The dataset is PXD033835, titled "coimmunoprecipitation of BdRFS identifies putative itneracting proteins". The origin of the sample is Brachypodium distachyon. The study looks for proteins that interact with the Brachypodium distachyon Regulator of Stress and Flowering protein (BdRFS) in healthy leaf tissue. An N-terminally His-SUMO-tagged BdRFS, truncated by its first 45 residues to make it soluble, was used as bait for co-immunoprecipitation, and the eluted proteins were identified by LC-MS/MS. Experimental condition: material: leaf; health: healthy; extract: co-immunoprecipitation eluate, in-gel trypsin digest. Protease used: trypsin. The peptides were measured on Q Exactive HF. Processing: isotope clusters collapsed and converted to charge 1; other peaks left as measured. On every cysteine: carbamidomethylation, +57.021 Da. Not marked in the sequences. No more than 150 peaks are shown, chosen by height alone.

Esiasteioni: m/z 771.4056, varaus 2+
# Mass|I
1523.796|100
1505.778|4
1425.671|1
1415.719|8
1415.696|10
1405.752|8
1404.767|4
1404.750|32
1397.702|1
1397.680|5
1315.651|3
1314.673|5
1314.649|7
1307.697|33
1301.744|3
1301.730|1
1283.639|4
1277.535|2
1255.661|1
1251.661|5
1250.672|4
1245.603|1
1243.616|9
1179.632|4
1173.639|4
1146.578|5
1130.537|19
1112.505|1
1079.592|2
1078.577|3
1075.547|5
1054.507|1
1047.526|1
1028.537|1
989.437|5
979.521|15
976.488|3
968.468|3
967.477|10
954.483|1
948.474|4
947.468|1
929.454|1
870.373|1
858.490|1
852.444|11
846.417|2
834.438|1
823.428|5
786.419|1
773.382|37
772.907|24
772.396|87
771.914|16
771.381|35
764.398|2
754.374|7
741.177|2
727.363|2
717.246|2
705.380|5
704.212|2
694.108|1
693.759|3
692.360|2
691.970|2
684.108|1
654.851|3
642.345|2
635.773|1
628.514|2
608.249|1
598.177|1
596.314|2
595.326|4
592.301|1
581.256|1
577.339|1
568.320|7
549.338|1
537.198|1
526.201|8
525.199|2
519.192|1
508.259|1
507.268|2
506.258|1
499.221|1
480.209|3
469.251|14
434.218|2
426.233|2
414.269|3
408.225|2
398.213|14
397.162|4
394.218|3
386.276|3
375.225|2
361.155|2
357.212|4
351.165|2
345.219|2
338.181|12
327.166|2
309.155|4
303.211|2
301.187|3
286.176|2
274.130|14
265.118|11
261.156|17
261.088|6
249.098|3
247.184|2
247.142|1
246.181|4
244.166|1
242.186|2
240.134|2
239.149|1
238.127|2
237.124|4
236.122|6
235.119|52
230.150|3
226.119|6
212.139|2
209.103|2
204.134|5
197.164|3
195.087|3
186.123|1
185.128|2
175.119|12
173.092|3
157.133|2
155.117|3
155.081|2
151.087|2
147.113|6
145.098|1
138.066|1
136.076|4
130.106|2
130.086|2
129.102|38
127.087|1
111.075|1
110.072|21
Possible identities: {"HPGATVGVVEKEYR": "secure, 99%"}
Elemental formula: C68H108N20O21
Monoisotopic mass: 1540.7998 Da
Mass error: -2.0 ppm
Matched intensity: 25%
Cleavages seen: 10 of 13
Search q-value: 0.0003
Source protein: Uncharacterized protein (LOC100834027, I1I2E8)
Location: 214-227
Taxon: Brachypodium distachyon
Precursor neutral mass: 1540.797 Da
Fragment matches: y1 at 175.119; y2 at 338.181; y4 at 595.326; y6 at 823.428; y8 at 979.521; y9 at 1078.577; y10 at 1179.632; y11 at 1250.672; y12 at 1307.697; y13 at 1404.750; b2 at 235.119; b3-H2O at 274.130; int(PGA) at 226.119; int(PGAT) at 327.166; int(VEK) at 357.212; int(PGATV) at 426.233; imm(H) at 110.072; imm(Y) at 136.076; imm(H) isotope at 111.075; b2 isotope at 236.122; y13 isotope at 1405.752